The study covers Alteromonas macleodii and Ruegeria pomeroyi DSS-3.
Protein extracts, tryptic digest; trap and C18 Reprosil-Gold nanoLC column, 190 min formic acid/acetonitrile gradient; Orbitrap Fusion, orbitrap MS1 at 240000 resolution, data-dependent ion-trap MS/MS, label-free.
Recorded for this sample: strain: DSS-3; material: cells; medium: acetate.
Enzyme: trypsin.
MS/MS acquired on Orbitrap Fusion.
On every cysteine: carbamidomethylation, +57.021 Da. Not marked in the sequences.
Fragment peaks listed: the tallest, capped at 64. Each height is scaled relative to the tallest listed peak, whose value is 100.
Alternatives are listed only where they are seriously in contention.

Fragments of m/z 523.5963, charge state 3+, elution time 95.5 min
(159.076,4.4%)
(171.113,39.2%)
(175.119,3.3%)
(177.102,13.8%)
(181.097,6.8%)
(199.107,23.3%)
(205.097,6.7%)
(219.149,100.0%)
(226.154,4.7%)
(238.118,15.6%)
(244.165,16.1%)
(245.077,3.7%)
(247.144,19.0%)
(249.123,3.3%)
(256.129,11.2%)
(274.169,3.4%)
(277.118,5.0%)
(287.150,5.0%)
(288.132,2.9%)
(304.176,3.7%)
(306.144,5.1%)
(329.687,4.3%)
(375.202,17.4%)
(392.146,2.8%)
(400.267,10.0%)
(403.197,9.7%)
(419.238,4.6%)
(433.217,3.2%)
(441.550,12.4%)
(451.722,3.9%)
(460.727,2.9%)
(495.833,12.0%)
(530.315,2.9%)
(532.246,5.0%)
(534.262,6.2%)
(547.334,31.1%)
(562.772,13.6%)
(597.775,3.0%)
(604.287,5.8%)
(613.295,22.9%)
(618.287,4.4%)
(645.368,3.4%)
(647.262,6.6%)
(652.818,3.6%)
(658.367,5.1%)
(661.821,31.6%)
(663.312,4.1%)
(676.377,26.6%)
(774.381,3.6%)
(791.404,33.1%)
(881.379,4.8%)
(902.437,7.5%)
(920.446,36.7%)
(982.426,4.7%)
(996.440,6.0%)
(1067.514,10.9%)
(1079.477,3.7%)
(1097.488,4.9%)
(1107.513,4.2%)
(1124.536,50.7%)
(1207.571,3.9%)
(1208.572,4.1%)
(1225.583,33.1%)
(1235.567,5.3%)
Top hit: VFPTGFEDEFRPK (99%)
Molecular formula: C74H105N17O21
Theoretical neutral mass: 1567.7671 Da
Backbone bonds with an ion: 10 of 12
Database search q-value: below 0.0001
Source protein: TRAP transporter small permease protein (SPO2627, Q5LQ69)
Protein's organism: Ruegeria pomeroyi
Neutral mass: 1567.767 Da
Stretches of unproven order: V1-F2, P12-K13
Fragment ions: 244.165 y2, 400.267 y3, 547.334 y4, 274.169 y4^2+, 676.377 y5, 791.404 y6, 920.446 y7, 460.727 y7^2+, 1067.514 y8, 534.262 y8^2+, 1124.536 y9, 562.772 y9^2+, 1225.583 y10, 613.295 y10^2+, 661.821 y11^2+, 441.550 y11^3+, 247.144 b2, 663.312 b11^2+, 226.154 y2-H2O, 658.367 y5-H2O, 329.687 y5-H2O^2+, 774.381 y6-NH3, 902.437 y7-H2O, 451.722 y7-H2O^2+, 1107.513 y9-NH3, 1207.571 y10-H2O, 604.287 y10-H2O^2+, 652.818 y11-H2O^2+, 219.149 a2, 159.076 int. TG, 171.113 int. PT-CO, 177.102 int. GF-CO, 181.097 int. PT-H2O, 199.107 int. PT, 205.097 int. GF, 238.118 int. PTG-H2O, 245.077 int. ED, 249.123 int. FE-CO, 256.129 int. PTG, 277.118 int. FE, 288.132 int. TGF-H2O, 304.176 int. FR, 306.144 int. TGF, 392.146 int. FED, 403.197 int. FPTG, 433.217 int. EFR, 647.262 int. PTGFED, 1208.572 y10-H2O isotope